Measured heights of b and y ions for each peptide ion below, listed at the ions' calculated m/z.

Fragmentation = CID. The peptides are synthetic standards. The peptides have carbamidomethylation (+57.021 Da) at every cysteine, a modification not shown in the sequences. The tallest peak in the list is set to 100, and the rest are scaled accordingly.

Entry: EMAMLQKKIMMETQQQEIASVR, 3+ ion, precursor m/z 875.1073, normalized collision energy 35
261.090 3 b2+
274.187 4 y2+
332.127 12 b3+
361.219 30 y3+
401.725 3 y7++
416.706 2 b7++
432.257 50 y4+
463.168 10 b4+
529.783 4 y9++
537.296 8 b9++
545.341 50 y5+
576.252 17 b5+
580.307 12 y10++
602.816 10 b10++
644.828 9 y11++
668.336 12 b11++
674.383 72 y6+
704.311 29 b6+
710.348 19 y12++
732.858 16 b12++
775.869 18 y13++
783.382 27 b13++
802.442 100 y7+
832.406 46 b7+
847.411 36 b14++
896.458 27 y15++
911.440 34 b15++
930.500 91 y8+
960.501 41 b8+
975.469 27 b16++
1024.535 28 y17++
1039.991 19 b17++
1058.559 52 y9+
1073.585 27 b9+
1081.077 22 y18++
1096.533 32 b18++
1132.051 24 b19++
1146.597 21 y19++
1159.607 73 y10+
1175.567 9 b20++
1182.116 34 y20++
1204.625 16 b10+
1225.102 20 b21++
1247.636 10 y21++
1288.649 31 y11+
1335.666 8 b11+
1419.690 17 y12+
1464.708 10 b12+
1550.730 7 y13+
1565.756 4 b13+
1663.814 2 y14+
1693.814 2 b14+

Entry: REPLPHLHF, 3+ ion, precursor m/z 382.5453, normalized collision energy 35
166.086 36 y1+
192.106 1 b3++
248.648 1 b4++
277.148 5 y4++
286.151 38 b2+
297.174 2 b5++
303.145 10 y2+
325.674 100 y5++
365.703 28 b6++
416.229 17 y3+
422.245 10 b7++
430.742 15 y7++
490.775 67 b8++
496.288 75 b4+
553.288 19 y4+
593.341 2 b5+
650.341 55 y5+
730.399 3 b6+
843.484 14 b7+

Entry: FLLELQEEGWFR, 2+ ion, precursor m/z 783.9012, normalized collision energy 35
261.160 17 b2+
322.187 31 y2+
374.244 10 b3+
412.190 1 y6++
476.220 1 y7++
503.286 28 b4+
508.267 28 y3+
532.762 11 y8++
565.288 64 y4+
597.283 2 y9++
616.370 26 b5+
653.825 73 y10++
694.331 57 y5+
710.367 9 y11++
744.429 26 b6+
823.373 83 y6+
873.472 21 b7+
951.432 100 y7+
1002.514 35 b8+
1059.536 18 b9+
1064.516 99 y8+
1193.559 66 y9+
1245.615 32 b10+
1306.643 42 y10+
1392.683 15 b11+

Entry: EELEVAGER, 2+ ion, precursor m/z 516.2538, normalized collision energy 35
175.119 5 y1+
259.092 5 b2+
304.162 6 y2+
361.183 62 y3+
372.177 3 b3+
387.211 16 y7++
432.220 100 y4+
501.219 5 b4+
531.289 67 y5+
600.288 5 b5+
660.331 20 y6+
671.325 5 b6+
773.415 13 y7+
857.389 1 b8+

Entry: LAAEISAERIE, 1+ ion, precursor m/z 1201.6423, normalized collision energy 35
385.208 2 b4+
417.246 15 y3+
498.292 3 b5+
546.288 1 y4+
585.324 1 b6+
617.325 4 y5+
656.361 2 b7+
704.357 6 y6+
785.404 4 b8+
817.441 58 y7+
941.505 100 b9+
946.484 5 y8+
1017.521 7 y9+
1054.589 47 b10+
1088.558 5 y10+

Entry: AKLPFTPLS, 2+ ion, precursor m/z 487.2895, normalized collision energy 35
200.139 50 b2+
219.134 2 y2+
313.223 25 b3+
316.187 47 y3+
378.226 7 b7++
410.276 5 b4+
417.234 26 y4+
434.768 41 b8++
557.345 25 b5+
564.303 6 y5+
658.392 51 b6+
661.356 54 y6+
755.445 2 b7+
774.440 100 y7+
868.529 23 b8+

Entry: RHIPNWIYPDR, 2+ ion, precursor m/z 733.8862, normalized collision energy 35
294.167 3 b2+
309.677 2 b5++
387.199 8 y3+
402.717 3 b6++
407.251 9 b3+
459.259 1 b7++
550.262 8 y4+
587.306 2 y9++
589.317 1 b9++
618.347 5 b5+
646.830 2 b10++
655.836 4 y10++
663.346 5 y5+
804.426 7 b6+
849.425 6 y6+
917.510 18 b7+
963.468 1 y7+
1060.521 58 y8+
1080.574 37 b8+
1173.605 21 y9+
1177.626 1 b9+
1292.653 100 b10+
1310.664 46 y10+

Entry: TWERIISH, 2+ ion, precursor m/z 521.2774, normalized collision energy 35
156.077 46 y1+
243.109 39 y2+
287.143 2 b4++
288.134 17 b2+
343.685 6 b5++
356.193 11 y3+
377.714 4 y6++
400.227 4 b6++
417.177 4 b3+
443.743 4 b7++
469.277 6 y4+
470.754 13 y7++
573.278 7 b4+
625.378 13 y5+
686.362 17 b5+
754.421 37 y6+
799.446 100 b6+
886.478 91 b7+

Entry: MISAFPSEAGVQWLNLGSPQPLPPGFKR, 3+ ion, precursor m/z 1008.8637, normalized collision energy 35
550.269 3 b5+
701.409 1 y6+
968.034 2 y17++
1046.078 4 y19++
1081.597 5 y20++
1146.118 1 y21++
1189.634 3 y22++
1238.161 100 y23++
1311.695 15 y24++
1347.214 4 y25++
1390.730 17 y26++

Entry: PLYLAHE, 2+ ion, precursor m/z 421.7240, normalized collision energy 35
148.060 2 y1+
211.144 27 b2+
285.119 6 y2+
348.197 25 b6++
356.156 8 y3+
374.207 8 b3+
469.241 11 y4+
487.292 4 b4+
558.329 6 b5+
632.304 100 y5+
695.388 4 b6+
745.388 13 y6+

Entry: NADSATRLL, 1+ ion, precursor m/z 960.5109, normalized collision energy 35
573.372 1 y5+
660.404 100 y6+
716.332 14 b7+
775.431 5 y7+
829.416 7 b8+
846.468 2 y8+

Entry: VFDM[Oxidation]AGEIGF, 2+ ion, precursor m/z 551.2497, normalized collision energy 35
166.086 23 y1+
223.108 53 y2+
247.144 2 b2+
336.192 48 y3+
362.171 4 b3+
465.234 14 y4+
509.206 21 b4+
522.256 33 y5+
580.244 31 b5+
593.293 17 y6+
637.265 16 b6+
740.328 4 y7+
766.308 69 b7+
879.392 100 b8+
936.413 50 b9+